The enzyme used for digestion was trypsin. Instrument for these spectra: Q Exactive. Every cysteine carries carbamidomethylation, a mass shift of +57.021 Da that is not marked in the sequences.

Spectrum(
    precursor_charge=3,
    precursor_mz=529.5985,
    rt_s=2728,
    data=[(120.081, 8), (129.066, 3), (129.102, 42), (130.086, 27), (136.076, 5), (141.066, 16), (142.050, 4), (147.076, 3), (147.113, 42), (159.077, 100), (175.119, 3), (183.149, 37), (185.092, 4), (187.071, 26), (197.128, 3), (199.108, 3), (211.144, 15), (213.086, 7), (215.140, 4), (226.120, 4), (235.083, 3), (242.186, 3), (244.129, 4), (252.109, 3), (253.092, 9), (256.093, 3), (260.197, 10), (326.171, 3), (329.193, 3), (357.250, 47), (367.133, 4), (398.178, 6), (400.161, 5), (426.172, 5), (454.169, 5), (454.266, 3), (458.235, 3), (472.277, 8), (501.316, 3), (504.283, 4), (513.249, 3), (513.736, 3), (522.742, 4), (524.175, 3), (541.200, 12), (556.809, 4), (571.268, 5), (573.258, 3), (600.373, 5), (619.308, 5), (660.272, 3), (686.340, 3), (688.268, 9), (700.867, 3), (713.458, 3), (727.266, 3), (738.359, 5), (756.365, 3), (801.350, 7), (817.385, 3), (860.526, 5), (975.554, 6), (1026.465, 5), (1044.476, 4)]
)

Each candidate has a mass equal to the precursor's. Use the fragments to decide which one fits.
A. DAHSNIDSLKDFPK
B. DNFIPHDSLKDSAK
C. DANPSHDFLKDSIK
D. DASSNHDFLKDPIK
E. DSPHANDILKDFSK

Selected: D, DASSNHDFLKDPIK. b and y ions with a match: 3 for A, 1 for B, 4 for C, 12 for D and 1 for E.

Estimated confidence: confident
Peak identities: {"147.113": "y1+", "260.197": "y2+", "357.250": "y3+", "472.277": "y4+", "600.373": "y5+", "713.458": "y6+", "860.526": "y7+", "975.554": "y8+", "556.809": "y9++", "700.867": "y12++", "187.071": "b2+", "727.266": "b7+", "129.102": "y1-H2O+", "130.086": "y1-NH3+", "242.186": "y2-H2O+", "454.266": "y4-H2O+", "256.093": "b3-H2O+", "159.077": "a2+", "183.149": "int(PI-CO)", "185.092": "int(DP-CO)", "211.144": "int(PI)", "213.086": "int(DP)", "244.129": "int(KD)", "252.109": "int(NH)", "253.092": "int(HD)", "326.171": "int(DPI)", "400.161": "int(HDF)", "426.172": "int(SSNH)", "454.169": "int(SNHD)", "504.283": "int(DFLK)", "513.249": "int(HDFL)", "120.081": "Imm-F"}